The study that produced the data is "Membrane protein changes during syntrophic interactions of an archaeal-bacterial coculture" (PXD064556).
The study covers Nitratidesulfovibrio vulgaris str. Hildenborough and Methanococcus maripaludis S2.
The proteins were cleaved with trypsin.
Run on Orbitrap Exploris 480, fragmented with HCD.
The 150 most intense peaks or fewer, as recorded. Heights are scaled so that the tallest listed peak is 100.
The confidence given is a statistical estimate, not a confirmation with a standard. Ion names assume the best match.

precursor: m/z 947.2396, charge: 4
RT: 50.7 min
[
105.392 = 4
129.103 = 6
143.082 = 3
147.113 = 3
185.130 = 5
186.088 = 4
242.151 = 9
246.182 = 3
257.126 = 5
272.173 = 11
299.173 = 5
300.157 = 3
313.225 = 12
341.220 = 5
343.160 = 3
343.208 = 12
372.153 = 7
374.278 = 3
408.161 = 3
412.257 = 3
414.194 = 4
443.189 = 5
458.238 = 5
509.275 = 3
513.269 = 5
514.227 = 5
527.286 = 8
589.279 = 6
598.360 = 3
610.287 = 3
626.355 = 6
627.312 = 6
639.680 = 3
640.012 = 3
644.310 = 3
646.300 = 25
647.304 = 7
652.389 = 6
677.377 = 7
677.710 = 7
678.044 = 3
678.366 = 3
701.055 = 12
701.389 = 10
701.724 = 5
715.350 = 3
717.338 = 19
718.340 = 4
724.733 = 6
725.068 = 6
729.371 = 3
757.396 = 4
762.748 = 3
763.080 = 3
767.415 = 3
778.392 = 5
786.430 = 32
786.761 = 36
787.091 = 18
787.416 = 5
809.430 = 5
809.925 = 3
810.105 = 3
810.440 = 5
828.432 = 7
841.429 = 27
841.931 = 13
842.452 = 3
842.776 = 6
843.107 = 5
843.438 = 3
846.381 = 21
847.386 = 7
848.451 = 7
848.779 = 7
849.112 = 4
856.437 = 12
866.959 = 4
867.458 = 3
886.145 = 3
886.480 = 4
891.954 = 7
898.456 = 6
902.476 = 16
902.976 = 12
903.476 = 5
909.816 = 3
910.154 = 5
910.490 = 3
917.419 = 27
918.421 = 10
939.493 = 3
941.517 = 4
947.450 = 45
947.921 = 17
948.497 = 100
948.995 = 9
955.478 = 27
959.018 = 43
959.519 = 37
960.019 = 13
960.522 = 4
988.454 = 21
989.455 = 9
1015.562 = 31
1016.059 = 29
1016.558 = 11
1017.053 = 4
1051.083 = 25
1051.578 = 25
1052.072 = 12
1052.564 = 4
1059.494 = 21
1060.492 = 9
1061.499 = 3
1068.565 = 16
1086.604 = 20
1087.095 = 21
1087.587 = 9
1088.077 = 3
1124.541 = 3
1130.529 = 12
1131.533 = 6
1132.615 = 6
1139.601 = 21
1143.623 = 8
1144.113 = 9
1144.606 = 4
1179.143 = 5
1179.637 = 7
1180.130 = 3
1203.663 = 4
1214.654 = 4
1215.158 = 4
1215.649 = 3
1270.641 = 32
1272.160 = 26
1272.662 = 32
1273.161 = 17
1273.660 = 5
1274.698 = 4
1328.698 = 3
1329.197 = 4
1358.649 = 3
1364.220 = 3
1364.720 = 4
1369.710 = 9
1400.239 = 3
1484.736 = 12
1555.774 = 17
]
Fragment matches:
- y2+ +PR, 272.173
- y3+ +A, 343.208
- y4+ +D, 458.238
- y5+ +M, 589.279
- y6+ +G, 646.300
- y7+ +A, 717.338
- y8+ +E, 846.381
- y9+ +A, 917.419
- y10+ +A, 988.454
- y11+ +A, 1059.494
- y12+ +A, 1130.529
- y14+ +DL, 1358.649
- y15++ +A, 715.350
- b7+, 678.366
- b16++, 866.959
- b17++ +A, 902.476
- b18++ +I, 959.018
- b18+++, 639.680
- b19++ +L, 1015.562
- b19+++, 677.377
- b20++ +A, 1051.083
- b20+++, 701.055
- b21++ +A, 1086.604
- b21+++, 724.733
- b22++ +N, 1143.623
- b22+++, 762.748
- b23++ +A, 1179.143
- b23+++, 786.430
- b24++ +A, 1214.654
- b24+++, 810.105
- b25++ +D, 1272.160
- b25+++, 848.451
- b26++ +L, 1328.698
- b26+++, 886.145
- b27++ +A, 1364.220
- b27+++, 909.816
- internal AA, 143.082
- internal AL, 185.130
- internal AN, 186.088
- internal GAL, 242.151
- internal AAN, 257.126
- internal ALD, 300.157
- internal AAAE, 343.160
- internal NAAD, 372.153
- b18+++ isotope, 640.012
- y6+ isotope, 647.304
- b19+++ isotope, 677.710
- b19+++ 2nd isotope, 678.044
- b20+++ isotope, 701.389
- b20+++ 2nd isotope, 701.724
- y7+ isotope, 718.340
- b21+++ isotope, 725.068
- b22+++ isotope, 763.080
- b23+++ isotope, 786.761
- b23+++ 2nd isotope, 787.091
- b24+++ isotope, 810.440
- y8+ isotope, 847.386
- b25+++ isotope, 848.779
- b25+++ 2nd isotope, 849.112
- b16++ isotope, 867.458
- b26+++ isotope, 886.480
- b17++ isotope, 902.976
- b17++ 2nd isotope, 903.476
- b27+++ isotope, 910.154
- b27+++ 2nd isotope, 910.490
- y9+ isotope, 918.421
- b18++ isotope, 959.519
- b18++ 2nd isotope, 960.019
- b18++ 3rd isotope, 960.522
- y10+ isotope, 989.455
- b19++ isotope, 1016.059
- b19++ 2nd isotope, 1016.558
- b19++ 3rd isotope, 1017.053
- b20++ isotope, 1051.578
- b20++ 2nd isotope, 1052.072
- y11+ isotope, 1060.492
- y11+ 2nd isotope, 1061.499
- y12+ isotope, 1131.533
- b23++ isotope, 1179.637
- b23++ 2nd isotope, 1180.130
- b24++ isotope, 1215.158
- b25++ isotope, 1272.662
- b25++ 2nd isotope, 1273.161
- b25++ 3rd isotope, 1273.660
- b26++ isotope, 1329.197
- b27++ isotope, 1364.720
Candidates, best first:
* AGALDHLATLLEQRQDAILAANAADLAAAAEAGMDAPR | 98%
Modifications: none
Chemical formula: C160H265N49O55S
Calculated monoisotopic mass: 3784.9166 Da
Share of listed intensity explained: 60%
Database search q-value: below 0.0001
Protein match: Gamma-glutamyl phosphate reductase (proA, Q72AN9)
Species: Nitratidesulfovibrio vulgaris
Observed mass: 3784.929 Da
Stretches of unproven order: A1-L7, A8-D16, P37-R38